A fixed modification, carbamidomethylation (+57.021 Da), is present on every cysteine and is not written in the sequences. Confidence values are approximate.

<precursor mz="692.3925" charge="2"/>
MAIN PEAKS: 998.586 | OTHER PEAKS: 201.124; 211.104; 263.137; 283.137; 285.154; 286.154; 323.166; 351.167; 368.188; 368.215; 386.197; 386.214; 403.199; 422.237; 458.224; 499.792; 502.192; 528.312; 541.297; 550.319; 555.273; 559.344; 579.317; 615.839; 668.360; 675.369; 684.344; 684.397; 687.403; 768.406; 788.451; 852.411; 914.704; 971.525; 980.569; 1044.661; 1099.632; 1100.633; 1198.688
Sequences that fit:
#1 GQVTPLTQDLLAK (99%)
Molecular formula: C61H106N16O20; Calculated mass: 1382.7769 Da; Share of listed intensity explained: 74%; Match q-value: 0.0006
Fragment matches: 201.124 y2-17, 285.154 b3, 368.188 b4-18, 386.197 b4, 386.214 y7-17^2, 458.224 internal LTQD, 499.792 y9^2, 550.319 y10^2, 555.273 internal PLTQD, 559.344 y5, 579.317 b6-17, 668.360 internal PLTQDL, 687.403 y6, 788.451 y7, 980.569 y9-18, 998.586 y9, 1099.632 y10, 1100.633 y10+i, 1198.688 y11

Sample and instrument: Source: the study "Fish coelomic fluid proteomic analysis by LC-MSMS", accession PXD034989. Protease for the digest: trypsin. Instrument of acquisition: timsTOF Pro.